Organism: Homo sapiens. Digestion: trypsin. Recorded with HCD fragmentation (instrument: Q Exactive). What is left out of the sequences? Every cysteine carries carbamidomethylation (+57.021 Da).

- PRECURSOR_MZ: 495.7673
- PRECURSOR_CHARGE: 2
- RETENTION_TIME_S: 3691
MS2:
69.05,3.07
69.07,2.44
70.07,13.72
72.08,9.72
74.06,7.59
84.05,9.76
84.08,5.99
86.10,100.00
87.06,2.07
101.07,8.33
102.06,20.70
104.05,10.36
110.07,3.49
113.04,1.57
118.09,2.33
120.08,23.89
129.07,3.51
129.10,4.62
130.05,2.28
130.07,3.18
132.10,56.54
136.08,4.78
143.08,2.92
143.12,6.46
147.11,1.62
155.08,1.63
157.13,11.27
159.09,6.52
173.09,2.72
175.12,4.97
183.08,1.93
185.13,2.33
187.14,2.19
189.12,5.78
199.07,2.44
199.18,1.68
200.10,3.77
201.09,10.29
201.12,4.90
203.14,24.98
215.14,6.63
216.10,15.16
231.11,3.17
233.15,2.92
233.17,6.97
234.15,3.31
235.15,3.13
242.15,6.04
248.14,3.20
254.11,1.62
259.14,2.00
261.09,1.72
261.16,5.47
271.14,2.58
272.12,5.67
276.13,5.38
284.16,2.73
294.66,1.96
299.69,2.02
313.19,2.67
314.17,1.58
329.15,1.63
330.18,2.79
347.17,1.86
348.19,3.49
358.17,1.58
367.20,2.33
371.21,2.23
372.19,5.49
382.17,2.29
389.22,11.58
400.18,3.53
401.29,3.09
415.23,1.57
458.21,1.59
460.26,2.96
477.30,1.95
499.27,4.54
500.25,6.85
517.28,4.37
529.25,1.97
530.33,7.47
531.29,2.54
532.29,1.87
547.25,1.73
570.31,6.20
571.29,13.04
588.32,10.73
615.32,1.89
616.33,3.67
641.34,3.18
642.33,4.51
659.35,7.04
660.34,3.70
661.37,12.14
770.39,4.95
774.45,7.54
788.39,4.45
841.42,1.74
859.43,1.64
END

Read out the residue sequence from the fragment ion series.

Precursor m/z 495.7673 at 2+ works out to 989.520 Da neutral mass.

Here is the b series, read from the N-terminus and starting from a proton (1.007):
b2 276.13: +275.12 = a gap that may be F + Q, or K + M(+15.99) (this step gives no order)
b3 389.22: +113.09 = L/I
b4 517.28: +128.06 = Q
b5 588.32: +71.04 = A
b6 659.35: +71.03 = A
b7 788.39: +129.04 = E
b8 859.43: +71.04 = A
Beyond the last b ion, up to the whole peptide (MH+, less water): 113.09 = L/I

Reading, N- to C-terminus: {275.12}LQAAEAL (unresolved stretches are given as masses). L = Leu or Ile.

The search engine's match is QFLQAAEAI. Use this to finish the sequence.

Gap 275.12 -> QF (275.127)
The peptide's calculated mass is 989.518 Da.

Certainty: 99%
Peak labels:
84.05 → E-18 immonium
86.10 → L/I immonium
101.07 → a(1)
102.06 → E immonium
120.08 → F immonium
132.10 → y(1)
143.08 → internal-AA
173.09 → internal-AE-28
183.08 → internal-AE-18
185.13 → y(2)-18
200.10 → internal-QA
201.09 → internal-AE
203.14 → y(2)
242.15 → internal-LQ
248.14 → a(2)
254.11 → internal-AAE-18
261.16 → internal-FL
271.14 → internal-QAA
272.12 → internal-AAE
276.13 → b(2)
313.19 → internal-LQA
314.17 → y(3)-18
371.21 → b(3)-18
372.19 → b(3)-17
389.22 → b(3)
400.18 → internal-QAAE
460.26 → internal-FLQA
499.27 → b(4)-18
500.25 → b(4)-17
517.28 → b(4)
570.31 → b(5)-18
571.29 → b(5)-17
588.32 → b(5)
641.34 → b(6)-18
642.33 → b(6)-17
659.35 → b(6)
770.39 → b(7)-18
788.39 → b(7)
841.42 → b(8)-18
859.43 → b(8)